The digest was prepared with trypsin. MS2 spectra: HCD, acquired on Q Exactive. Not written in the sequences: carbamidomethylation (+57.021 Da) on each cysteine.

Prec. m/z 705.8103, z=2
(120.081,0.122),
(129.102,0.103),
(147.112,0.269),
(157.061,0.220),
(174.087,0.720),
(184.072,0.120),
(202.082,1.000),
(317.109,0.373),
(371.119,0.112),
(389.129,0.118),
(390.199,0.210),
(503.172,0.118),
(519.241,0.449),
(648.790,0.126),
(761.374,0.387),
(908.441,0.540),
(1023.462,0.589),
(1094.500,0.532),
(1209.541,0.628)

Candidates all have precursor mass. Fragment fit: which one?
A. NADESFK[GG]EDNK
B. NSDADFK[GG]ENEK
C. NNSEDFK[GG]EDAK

NSDADFK[GG]ENEK (B). Matching the b and y ions to the spectrum gives 2 for A, 12 for B and 2 for C.

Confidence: almost certain, 99%
Annotation: imm. F = 120.08, y1-H2O = 129.10, y1 = 147.11, a2 = 174.09, b2-H2O = 184.07, b2 = 202.08, b3 = 317.11, b4-NH3 = 371.12, internal-SDAD = 389.13, y3 = 390.20, b5 = 503.17, y4 = 519.24, y10++ = 648.79, y5 = 761.37, y6 = 908.44, y7 = 1023.46, y8 = 1094.50, y9 = 1209.54